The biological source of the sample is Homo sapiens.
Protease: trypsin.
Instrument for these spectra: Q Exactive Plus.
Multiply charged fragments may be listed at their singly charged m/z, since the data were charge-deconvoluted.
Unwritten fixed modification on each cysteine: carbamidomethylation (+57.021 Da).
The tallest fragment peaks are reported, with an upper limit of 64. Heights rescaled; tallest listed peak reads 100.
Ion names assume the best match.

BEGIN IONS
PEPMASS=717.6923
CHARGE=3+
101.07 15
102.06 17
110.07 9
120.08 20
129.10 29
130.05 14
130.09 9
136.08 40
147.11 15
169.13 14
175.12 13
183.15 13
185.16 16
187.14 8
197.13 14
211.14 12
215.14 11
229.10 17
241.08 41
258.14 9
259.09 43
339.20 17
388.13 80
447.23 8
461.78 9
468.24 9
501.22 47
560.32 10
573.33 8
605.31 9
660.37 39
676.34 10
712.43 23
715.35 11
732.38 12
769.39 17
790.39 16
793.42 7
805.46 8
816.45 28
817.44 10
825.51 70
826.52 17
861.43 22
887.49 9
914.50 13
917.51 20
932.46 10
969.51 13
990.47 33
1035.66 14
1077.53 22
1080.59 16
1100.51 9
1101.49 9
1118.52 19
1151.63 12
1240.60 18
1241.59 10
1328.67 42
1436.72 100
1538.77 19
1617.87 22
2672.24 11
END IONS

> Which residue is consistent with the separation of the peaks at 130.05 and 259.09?
Gap: 129.04 | Match: glutamate (E) | Residue mass: 129.04

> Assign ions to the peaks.
Q immonium = 101.07, a1 = 102.06, y1-H2O = 129.10, b1 = 130.05, y1-NH3 = 130.09, Y immonium = 136.08, y1 = 147.11, PV-CO internal = 169.13, IT-CO internal = 187.14, PV internal = 197.13, IT internal = 215.14, b2-H2O = 241.08, y2-NH3 = 258.14, b2 = 259.09, b3 = 388.13, b4 = 501.22, y5 = 573.33, y6 = 660.37, b6 = 715.35, y14++ = 769.39, y8 = 816.45, y9 = 917.51, y10 = 1077.53, y11 = 1240.60, y13 = 1436.72

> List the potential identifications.
[Acetyl]-SEEIITPVYCTGVSAQVQK
Chance of being right: 99%

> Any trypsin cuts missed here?
Zero missed sites.

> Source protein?
Calpain-1 catalytic subunit (CAPN1, P07384), residues 2 to 20.